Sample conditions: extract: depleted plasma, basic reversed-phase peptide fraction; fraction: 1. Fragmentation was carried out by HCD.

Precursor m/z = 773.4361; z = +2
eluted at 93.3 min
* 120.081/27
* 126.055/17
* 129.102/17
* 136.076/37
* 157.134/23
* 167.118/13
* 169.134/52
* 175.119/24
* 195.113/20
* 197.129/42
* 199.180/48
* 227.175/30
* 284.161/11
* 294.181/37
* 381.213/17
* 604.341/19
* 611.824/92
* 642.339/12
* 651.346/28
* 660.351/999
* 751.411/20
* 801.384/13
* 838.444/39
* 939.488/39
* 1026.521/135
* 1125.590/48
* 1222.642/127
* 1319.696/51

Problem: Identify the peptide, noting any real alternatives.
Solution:
1. LLPPVSTSFTTGGLR 0.99

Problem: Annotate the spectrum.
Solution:
120.081 immonium F
167.118 internal-PP-CO
169.134 internal-PV-CO
175.119 y1
195.113 internal-PP
197.129 internal-PV
199.180 a2
227.175 b2
284.161 internal-PVS
294.181 internal-PPV
381.213 internal-PPVS
604.341 y6
611.824 y12++
651.346 y13-H2O++
660.351 y13++
751.411 y7
838.444 y8
939.488 y9
1026.521 y10
1125.590 y11
1222.642 y12
1319.696 y13

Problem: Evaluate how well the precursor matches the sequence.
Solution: +0.9 ppm, based on a calculated m/z of 773.4354.

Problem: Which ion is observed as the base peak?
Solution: That's y13++ at m/z 660.351, in other words the last 13 residues (PPVSTSFTTGGLR), charge 2+.

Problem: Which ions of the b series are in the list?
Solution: b2.